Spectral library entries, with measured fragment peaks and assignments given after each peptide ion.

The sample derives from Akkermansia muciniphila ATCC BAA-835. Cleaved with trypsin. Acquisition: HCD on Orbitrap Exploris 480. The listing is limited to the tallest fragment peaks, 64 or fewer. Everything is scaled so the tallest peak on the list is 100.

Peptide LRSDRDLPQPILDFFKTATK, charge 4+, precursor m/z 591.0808
120.081|25 = imm. F;
129.102|15 = y1-18;
130.086|5 = y1-17;
143.118|3;
147.113|7 = y1;
159.113|12;
171.113|4;
183.149|8;
187.108|3;
248.161|4 = y2;
300.155|4;
319.198|2 = y3;
351.865|3;
361.196|8 = b9^3+;
372.193|5 = b6^2+;
402.234|2 = y4-18;
416.236|2;
420.245|10 = y4;
421.743|11 = y7^2+;
421.909|5;
428.735|15 = b7^2+;
439.254|3 = int. PILD;
477.262|3 = b8^2+;
479.255|2 = y8^2+;
485.775|16;
527.293|7;
530.327|2 = y5-18;
535.797|3 = y9^2+;
541.291|100 = b9^2+;
548.340|11 = y5;
558.399|3;
561.273|2;
586.575|3 = precursor-18^4+;
586.828|4 = precursor-17^4+;
587.072|5;
587.818|10;
632.363|10;
640.863|3 = y11^2+;
641.367|3 = y11^2+ isotope;
646.360|25 = b11^2+;
657.471|2;
661.362|2;
682.037|2;
695.410|11 = y6;
702.904|6 = b12^2+;
733.071|3;
738.430|7;
743.375|2 = b6;
745.067|2;
746.384|2;
760.416|47 = b13^2+;
788.946|2;
793.936|5;
833.949|11 = b14^2+;
839.432|2 = b7-17;
842.475|7 = y7;
893.486|3;
907.485|9 = b15^2+;
916.002|4;
939.491|2 = y8-18;
957.506|14 = y8;
971.524|2 = b16^2+;
1070.589|14 = y9;
1174.630|8
Assignment confidence: 99%